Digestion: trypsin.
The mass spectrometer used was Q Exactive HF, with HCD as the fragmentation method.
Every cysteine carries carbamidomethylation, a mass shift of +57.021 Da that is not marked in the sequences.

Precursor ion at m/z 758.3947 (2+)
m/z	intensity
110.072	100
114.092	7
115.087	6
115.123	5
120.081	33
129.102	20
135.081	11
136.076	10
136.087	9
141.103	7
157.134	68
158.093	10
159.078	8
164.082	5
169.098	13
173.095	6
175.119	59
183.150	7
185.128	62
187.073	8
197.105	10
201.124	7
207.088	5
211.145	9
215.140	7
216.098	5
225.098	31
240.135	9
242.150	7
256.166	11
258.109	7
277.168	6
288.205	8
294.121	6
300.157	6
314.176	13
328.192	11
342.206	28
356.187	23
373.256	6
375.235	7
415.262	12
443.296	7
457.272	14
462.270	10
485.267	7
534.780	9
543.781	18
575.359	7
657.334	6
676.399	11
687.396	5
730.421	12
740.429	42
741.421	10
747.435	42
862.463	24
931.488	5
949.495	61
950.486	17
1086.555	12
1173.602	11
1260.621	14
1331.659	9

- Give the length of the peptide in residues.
  It has 15 residues.

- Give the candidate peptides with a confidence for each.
  ALASSHSDATLSSLR (prob. 99%)

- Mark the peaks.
  Imm-H 110.072
a2 157.134
y1-NH3 158.093
int(AS) 159.078
y1 175.119
b2 185.128
int(DA) 187.073
int(SH-CO) 197.105
int(LS) 201.124
int(SH-H2O) 207.088
int(TL) 215.140
int(SH) 225.098
b3 256.166
y2 288.205
y3 375.235
y4 462.270
y10-H2O²⁺ 534.780
y10²⁺ 543.781
y6 676.399
y7 747.435
y8 862.463
y9-H2O 931.488
y9 949.495
y10 1086.555
y12 1260.621
y13 1331.659

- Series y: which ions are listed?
  y1, y2, y3, y4, y6, y7, y8, y9, y10, y12 and y13.

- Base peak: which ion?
  The peak at m/z 110.072 is assigned to Imm-H, which represents the immonium ion of histidine.

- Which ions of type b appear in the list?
  b2 and b3.

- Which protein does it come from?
  Flagellar radial spoke protein 2 (RSP2, Q6UBQ3), residues 470 to 484.